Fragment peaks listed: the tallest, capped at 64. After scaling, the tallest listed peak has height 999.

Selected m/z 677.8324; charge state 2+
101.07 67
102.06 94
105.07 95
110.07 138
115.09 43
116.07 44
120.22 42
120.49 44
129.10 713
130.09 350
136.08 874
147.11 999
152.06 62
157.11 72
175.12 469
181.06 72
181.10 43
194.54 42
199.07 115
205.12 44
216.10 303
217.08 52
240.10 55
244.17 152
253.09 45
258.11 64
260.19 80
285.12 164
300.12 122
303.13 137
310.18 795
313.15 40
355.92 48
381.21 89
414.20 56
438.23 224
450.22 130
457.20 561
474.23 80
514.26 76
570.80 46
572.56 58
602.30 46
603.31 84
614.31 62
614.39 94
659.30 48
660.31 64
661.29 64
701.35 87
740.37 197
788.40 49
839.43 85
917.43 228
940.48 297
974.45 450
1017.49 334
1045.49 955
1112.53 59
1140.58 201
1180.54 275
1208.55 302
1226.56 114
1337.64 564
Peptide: RASAVESSEGAYK (prob. 0.99)
Molecular formula: C56H91N17O22 | Calculated monoisotopic mass: 1353.6525 Da | Error: -1.6 ppm | Explained intensity: 58% | Bonds covered: 6 of 12 | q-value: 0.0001 | Species: Danio rerio
Ions assigned: imm(E) at 102.06, y1-H2O at 129.10, y1-NH3 at 130.09, imm(Y) at 136.08, y1 at 147.11, internal ES-H2O at 199.07, internal ES at 217.08, internal EGA-H2O at 240.10, internal EGA at 258.11, y2 at 310.18, y3 at 381.21, y4 at 438.23, b9-H2O++ at 450.22, b7 at 701.35, b8 at 788.40, b9 at 917.43, b10 at 974.45, a11 at 1017.49, b11 at 1045.49, y12-H2O at 1180.54, b12 at 1208.55

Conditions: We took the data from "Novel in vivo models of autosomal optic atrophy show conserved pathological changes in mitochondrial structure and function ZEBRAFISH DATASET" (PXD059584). Biological source: Danio rerio. Sample conditions: material: larval heads. Protease: trypsin. MS/MS acquired on Q Exactive. These are deconvoluted peaks, so an ion of higher charge, the precursor included, can appear at its 1+ m/z.